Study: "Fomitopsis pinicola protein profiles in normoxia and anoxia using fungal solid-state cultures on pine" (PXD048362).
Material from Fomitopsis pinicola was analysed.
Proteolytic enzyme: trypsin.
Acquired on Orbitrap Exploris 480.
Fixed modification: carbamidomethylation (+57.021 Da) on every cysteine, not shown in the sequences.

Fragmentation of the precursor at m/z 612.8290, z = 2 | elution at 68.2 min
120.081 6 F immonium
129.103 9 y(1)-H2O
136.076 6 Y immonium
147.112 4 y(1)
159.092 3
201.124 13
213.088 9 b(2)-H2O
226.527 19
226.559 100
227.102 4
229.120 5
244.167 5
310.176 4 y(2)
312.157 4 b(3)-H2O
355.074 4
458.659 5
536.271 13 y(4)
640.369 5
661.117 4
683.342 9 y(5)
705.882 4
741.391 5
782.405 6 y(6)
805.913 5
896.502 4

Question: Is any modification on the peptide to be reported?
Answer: No reportable modification.

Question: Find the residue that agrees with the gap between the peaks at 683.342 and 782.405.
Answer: The spacing of 99.063 matches valine (V), whose residue mass is 99.068.

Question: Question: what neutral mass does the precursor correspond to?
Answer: The value is 1223.643 Da, the product of (m/z − 1.00728) and 2.

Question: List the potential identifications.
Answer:
#1 ETVLVFPEYK: 0.99